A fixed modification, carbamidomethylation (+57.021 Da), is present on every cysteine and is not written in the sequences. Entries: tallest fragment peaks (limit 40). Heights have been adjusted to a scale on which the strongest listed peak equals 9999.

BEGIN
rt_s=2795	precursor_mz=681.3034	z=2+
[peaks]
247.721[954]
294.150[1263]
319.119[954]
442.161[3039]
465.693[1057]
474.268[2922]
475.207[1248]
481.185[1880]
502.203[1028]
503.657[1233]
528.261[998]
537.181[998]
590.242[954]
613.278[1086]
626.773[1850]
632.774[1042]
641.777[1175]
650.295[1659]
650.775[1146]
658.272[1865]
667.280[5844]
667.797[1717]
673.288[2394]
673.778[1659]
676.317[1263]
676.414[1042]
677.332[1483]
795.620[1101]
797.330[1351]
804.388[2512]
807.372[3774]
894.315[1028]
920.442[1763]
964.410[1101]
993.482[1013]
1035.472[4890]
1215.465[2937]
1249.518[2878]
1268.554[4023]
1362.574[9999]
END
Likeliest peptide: YYDIMSDPTTR
Confidence in the match: 99%
Elemental formula: C59H88N14O21S; Calculated mass: 1360.5969 Da; Precursor mass error: -3.4 ppm; Bond coverage: 5 of 10; From protein: Alcohol dehydrogenase 1-like (LOC113057075, A0A6P6L5U6); Residues whose order the peaks leave open: S6-D7, P8-R11
Fragment annotation: 1035.472 -> y9 | 807.372 -> y7 | 442.161 -> b3 | 474.268 -> y4 | 920.442 -> y8 | 676.317 -> y6

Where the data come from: The protein sample was treated with trypsin for digestion. The data come from timsTOF Pro.